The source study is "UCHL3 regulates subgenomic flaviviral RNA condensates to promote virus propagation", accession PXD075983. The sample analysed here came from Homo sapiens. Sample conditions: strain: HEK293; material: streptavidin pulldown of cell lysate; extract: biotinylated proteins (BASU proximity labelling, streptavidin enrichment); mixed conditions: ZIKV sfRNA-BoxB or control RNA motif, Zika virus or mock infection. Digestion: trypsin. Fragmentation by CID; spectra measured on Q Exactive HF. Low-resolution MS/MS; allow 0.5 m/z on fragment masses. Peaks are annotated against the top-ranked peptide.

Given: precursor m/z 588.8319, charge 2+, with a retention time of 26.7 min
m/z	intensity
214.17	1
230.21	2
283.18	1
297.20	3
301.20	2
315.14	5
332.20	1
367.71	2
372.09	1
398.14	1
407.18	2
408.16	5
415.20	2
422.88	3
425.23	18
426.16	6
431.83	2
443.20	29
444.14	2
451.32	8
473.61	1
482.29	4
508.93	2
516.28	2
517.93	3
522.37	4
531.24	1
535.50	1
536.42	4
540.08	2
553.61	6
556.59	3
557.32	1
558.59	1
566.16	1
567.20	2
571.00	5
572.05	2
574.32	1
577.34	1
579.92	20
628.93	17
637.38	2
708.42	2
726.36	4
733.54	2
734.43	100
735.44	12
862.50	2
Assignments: 451.32 [y1 +K[+304.2071]] | 522.37 [y2 +A] | 734.43 [y4 +PD] | 367.71 [y4^2] | 862.50 [y5 +Q] | 482.29 [y6^2 +T] | 517.93 [y7^2 +A] | 315.14 [b4] | 443.20 [b5 +Q] | 726.36 [b8 +PDA] | 297.20 [b4-H2O] | 425.23 [b5-H2O] | 579.92 [precursor-H2O^2] | 444.14 [b5+i] | 735.44 [y4+i]
Peptide matches:
  AAATQPDAK[+304.2071] | very strong, 99%
Mods: a TMTpro tag on K9
Elemental formula: C44[13C]7H86N12[15N]2O17
Calculated monoisotopic mass: 1175.6471 Da
Intensity explained: 71%
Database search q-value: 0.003
Protein match: Staphylococcal nuclease domain-containing protein 1 (SND1, Q7KZF4)
Protein positions: 63-71
Taxon: Homo sapiens
Precursor neutral mass: 1175.649 Da
Order taken from the database: P6-D7